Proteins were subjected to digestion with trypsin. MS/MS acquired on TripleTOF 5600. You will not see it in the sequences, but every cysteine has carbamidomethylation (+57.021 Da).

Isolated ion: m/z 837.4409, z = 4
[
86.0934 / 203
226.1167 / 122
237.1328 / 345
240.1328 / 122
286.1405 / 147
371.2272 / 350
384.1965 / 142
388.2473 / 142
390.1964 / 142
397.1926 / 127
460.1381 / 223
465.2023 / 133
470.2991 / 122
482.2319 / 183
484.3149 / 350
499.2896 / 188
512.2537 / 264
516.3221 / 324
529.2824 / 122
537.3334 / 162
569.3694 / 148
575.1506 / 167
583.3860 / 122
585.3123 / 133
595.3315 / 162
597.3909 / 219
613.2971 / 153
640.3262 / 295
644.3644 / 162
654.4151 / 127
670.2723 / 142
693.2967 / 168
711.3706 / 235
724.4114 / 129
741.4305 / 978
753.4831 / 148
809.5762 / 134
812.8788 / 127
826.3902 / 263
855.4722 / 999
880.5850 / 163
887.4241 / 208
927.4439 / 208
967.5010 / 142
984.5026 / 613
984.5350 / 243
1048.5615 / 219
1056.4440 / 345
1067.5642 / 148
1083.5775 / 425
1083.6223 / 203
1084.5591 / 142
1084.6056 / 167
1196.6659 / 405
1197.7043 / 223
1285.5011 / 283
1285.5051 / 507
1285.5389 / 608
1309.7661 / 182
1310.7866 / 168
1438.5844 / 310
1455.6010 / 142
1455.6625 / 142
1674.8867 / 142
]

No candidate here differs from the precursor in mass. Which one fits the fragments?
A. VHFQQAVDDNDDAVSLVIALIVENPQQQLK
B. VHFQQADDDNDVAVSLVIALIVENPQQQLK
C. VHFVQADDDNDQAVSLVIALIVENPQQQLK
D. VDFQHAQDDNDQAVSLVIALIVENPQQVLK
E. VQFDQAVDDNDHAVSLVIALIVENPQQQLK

VHFQQADDDNDVAVSLVIALIVENPQQQLK, candidate B. Counting the matched b and y ions gives 15 for A, 18 for B, 12 for C, 3 for D and 10 for E.

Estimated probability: 99%
What each peak is: 237.1328 [b2] | 286.1405 [int(DVA)] | 371.2272 [y3-NH3] | 384.1965 [b3] | 499.2896 [y4-NH3] | 512.2537 [b4] | 516.3221 [y4] | 640.3262 [b5] | 644.3644 [y5] | 711.3706 [b6] | 724.4114 [y6-NH3] | 741.4305 [y6] | 826.3902 [b7] | 855.4722 [y7] | 927.4439 [b17(2+)] | 967.5010 [y8-NH3] | 984.5026 [y8] | 1056.4440 [b9] | 1083.5775 [y9] | 1196.6659 [y10] | 1285.5051 [b11] | 1309.7661 [y11] | 1438.5844 [b13-NH3] | 1455.6010 [b13]